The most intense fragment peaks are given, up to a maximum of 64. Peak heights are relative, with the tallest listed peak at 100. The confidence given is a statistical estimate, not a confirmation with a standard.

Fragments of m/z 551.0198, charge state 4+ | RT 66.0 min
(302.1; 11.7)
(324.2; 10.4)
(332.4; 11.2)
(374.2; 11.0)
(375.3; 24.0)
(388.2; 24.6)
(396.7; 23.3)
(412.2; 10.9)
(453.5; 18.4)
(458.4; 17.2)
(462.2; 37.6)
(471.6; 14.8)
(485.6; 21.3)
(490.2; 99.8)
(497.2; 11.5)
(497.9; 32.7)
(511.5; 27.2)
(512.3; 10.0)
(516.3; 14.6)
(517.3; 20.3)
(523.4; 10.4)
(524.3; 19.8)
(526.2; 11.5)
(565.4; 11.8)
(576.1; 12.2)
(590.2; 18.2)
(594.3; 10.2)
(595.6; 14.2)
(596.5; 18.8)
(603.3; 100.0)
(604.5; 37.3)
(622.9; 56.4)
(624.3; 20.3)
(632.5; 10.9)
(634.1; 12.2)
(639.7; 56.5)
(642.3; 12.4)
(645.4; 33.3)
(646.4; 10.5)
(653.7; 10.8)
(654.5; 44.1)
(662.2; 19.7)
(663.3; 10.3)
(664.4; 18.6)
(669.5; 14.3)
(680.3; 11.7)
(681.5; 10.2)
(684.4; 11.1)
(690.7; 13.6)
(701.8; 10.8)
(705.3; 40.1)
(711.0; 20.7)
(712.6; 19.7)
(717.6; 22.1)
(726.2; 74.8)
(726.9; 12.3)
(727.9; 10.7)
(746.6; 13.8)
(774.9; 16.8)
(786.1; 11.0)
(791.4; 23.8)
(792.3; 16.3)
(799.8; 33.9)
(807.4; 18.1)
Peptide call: LHDINAQMVEDQGFLDSLR
Est. probability: 0.99
Other candidates: nothing close
Modified residues: none
Chemical formula: C94H149N27O32S
Explained intensity: 36%
Backbone bonds with an ion: 9 of 18
Measured neutral mass: 2200.050 Da
Stretches of unproven order: L1-A6, E10-Q12, S17-R19
Fragment assignments:
375.3,y(3)
462.2,b(8)^2
490.2,y(4)
590.2,y(10)^2
603.3,y(5)
639.7,y(11)^2
664.4,b(6)
705.3,y(12)^2
726.2,b(13)^2
799.8,b(14)^2
807.4,y(7)

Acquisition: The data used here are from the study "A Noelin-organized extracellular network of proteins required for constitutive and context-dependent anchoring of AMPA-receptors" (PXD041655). Species listed for the study: Mus musculus and Rattus norvegicus. Recorded for this sample: method: Orbitrap Elite, nanoLC-MS/MS, CID top-10, positive; genotype: Noelin-1/2/3 triple knockout; treatment: affinity purification with anti-GluA1-4 antibody mix. Protease for the digest: trypsin. MS2 fragmentation method: CID. The fragment scans are low resolution (about ±0.5 m/z).